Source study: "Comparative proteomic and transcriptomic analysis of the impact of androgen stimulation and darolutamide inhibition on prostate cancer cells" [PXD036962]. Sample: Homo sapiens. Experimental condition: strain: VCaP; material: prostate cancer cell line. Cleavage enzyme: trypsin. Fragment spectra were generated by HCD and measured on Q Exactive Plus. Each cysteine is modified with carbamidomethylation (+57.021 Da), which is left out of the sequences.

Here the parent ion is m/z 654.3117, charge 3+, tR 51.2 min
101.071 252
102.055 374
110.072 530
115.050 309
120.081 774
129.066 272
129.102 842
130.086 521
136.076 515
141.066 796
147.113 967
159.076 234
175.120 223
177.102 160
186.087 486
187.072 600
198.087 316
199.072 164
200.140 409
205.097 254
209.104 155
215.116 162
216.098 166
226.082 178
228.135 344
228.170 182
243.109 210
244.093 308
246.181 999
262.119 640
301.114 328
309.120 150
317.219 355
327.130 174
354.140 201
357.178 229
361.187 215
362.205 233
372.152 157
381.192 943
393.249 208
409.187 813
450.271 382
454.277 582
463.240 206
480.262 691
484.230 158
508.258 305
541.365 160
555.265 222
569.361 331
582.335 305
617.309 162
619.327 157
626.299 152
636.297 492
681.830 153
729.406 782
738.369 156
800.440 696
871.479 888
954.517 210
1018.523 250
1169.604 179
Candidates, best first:
- GGAGENLENTM(ox)AAFQHAVK - 99%
Mods: oxidation on M11
Molecular formula: C82H129N25O29S
Intensity explained: 51%
From protein: Lysophospholipase D GDPD1 (GDPD1, Q8N9F7)
Position in protein: 47-65
Protein's organism: Homo sapiens
Peak annotations: 101.071 (imm. Q) | 102.055 (imm. E) | 110.072 (imm. H) | 115.050 (b2) | 120.081 (imm. F) | 129.102 (y1-H2O) | 130.086 (y1-NH3) | 147.113 (y1) | 186.087 (b3) | 228.170 (y2-H2O) | 243.109 (b4) | 246.181 (y2) | 301.114 (int(GEN)) | 317.219 (y3) | 354.140 (b5-H2O) | 357.178 (int(ENL)) | 372.152 (b5) | 454.277 (y4) | 484.230 (int(AFQH)) | 582.335 (y5) | 617.309 (y11++) | 681.830 (y12++) | 729.406 (y6) | 738.369 (y13++) | 800.440 (y7) | 871.479 (y8) | 954.517 (y9-CH4SO) | 1018.523 (y9) | 1169.604 (y11-CH4SO)